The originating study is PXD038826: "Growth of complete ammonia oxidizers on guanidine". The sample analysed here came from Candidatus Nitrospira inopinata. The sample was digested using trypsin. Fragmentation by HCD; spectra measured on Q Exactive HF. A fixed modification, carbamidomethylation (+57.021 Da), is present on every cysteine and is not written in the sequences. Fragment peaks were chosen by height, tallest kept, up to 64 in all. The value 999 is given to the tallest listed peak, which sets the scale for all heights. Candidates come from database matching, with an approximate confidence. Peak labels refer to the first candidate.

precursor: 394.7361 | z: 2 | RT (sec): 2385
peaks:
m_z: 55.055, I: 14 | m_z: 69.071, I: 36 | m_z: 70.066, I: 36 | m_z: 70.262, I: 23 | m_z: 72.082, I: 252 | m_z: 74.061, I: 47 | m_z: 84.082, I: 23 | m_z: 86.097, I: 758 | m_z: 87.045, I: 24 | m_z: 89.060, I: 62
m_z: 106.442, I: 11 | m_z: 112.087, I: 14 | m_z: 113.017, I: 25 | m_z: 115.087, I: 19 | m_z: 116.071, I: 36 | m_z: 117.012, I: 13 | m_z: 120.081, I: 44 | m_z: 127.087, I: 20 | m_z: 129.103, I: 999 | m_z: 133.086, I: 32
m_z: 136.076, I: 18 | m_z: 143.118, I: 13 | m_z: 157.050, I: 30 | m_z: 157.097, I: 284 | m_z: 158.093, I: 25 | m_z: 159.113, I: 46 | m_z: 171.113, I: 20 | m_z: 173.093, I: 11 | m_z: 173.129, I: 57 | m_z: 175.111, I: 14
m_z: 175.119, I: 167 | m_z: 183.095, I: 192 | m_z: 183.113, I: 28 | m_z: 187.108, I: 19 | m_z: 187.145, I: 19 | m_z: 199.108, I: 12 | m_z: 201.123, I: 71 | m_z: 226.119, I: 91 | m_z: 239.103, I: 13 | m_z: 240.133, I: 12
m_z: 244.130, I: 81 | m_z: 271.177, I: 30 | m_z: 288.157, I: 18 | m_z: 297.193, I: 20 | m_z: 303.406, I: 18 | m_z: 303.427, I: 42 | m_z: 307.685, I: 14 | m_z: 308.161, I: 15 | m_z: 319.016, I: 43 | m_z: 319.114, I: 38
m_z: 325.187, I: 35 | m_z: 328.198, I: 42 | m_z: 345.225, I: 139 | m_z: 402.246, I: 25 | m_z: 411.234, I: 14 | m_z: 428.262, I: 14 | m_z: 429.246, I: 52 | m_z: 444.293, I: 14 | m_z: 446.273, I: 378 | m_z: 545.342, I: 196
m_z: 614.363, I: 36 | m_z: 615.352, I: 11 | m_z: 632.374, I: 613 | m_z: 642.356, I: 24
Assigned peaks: 175.12 -> y1; 402.25 -> y3; 201.12 -> b2; 288.16 -> b3; 614.36 -> b6; 158.09 -> y1-NH3; 271.18 -> y2-NH3; 183.11 -> b2-H2O; 74.06 -> a1; 173.13 -> a2; 72.08 -> Imm-V; 86.10 -> Imm-L/I; 112.09 -> Imm-R-NH3
Best candidate: TVSVNIR - 70%